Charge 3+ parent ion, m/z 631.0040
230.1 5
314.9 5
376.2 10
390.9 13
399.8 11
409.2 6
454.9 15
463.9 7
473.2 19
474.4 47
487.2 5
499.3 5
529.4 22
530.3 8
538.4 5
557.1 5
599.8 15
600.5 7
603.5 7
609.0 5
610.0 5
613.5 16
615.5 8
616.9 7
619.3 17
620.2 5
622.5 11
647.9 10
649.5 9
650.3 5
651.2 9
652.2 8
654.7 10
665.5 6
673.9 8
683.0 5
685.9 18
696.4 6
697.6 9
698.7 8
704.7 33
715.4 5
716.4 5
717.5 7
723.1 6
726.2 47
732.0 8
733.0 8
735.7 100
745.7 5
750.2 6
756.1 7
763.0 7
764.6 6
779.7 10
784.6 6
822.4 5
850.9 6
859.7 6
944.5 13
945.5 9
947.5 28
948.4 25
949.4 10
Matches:
* (tmt)-DAIVSTQPAMM(ox)VNLR (0.70)
* (tmt)-DAIVSTQPAM(ox)MVNLR (0.30)
Positional isomers that this scan does not fully resolve.
Measured neutral mass: 1889.990 Da
Matched peaks (first sequence): 473.2 b7 2+; 474.4 y8 2+; 529.4 b3; 530.3 b3 isotope; 538.4 y9 2+; 613.5 b10-H2O 2+; 622.5 b10 2+; 715.4 b5; 944.5 b7; 945.5 b7 isotope; 947.5 y8

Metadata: Sampled organism(s): Mus musculus. Digestion of the proteins employed trypsin. The spectra come from Orbitrap Fusion Lumos, and fragmentation was by CID. Expect fragment mass errors of up to 0.5 m/z.